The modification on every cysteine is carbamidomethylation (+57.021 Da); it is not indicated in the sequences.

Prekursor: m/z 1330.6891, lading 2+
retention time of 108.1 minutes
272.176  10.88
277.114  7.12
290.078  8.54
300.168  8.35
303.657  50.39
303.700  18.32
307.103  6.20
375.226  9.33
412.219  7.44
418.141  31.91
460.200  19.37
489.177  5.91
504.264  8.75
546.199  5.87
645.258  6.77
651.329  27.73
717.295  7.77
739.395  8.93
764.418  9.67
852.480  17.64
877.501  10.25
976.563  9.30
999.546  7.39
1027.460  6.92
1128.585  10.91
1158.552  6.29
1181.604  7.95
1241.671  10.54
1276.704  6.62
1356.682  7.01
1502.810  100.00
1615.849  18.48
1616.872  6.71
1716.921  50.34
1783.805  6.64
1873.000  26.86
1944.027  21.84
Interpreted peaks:
y3 +LDK: 375.23
y4 +E: 504.26
y5 +F: 651.33
y6 +L: 764.42
y7 +L: 877.50
y8 +V: 976.56
y11 +GKD: 1276.70
y13 +PE: 1502.81
y14 +L: 1615.85
y15 +T: 1716.92
y17 +GV: 1873.00
y18 +A: 1944.03
b2 +WI: 300.17
b3 +C: 460.20
b5 +EQ: 717.30
b10: 1158.55
b9-H2O: 1027.46
a2: 272.18
int. FE: 277.11
int. CE: 290.08
int. PEGK: 412.22
Peptide matches:
  WICEQAGVTLPEGKDVLLFELDK (near certain)
Modifications: only the fixed ones
Monoisotopic mass: 2659.3567 Da
Precursor error: +2.6 ppm
Bonds covered: 14 of 22
Species: Streptococcus mutans
Observed mass: 2659.364 Da

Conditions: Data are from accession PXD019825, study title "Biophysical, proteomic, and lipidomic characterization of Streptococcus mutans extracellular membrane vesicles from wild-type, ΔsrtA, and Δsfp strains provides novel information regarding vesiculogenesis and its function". Sampled organism(s): Streptococcus mutans serotype C. Conditions of this sample: material: cytoplasmic membrane; medium: Terleckyj defined medium; genotype: wild type. Digested with trypsin. The measurements were made on Q Exactive HF.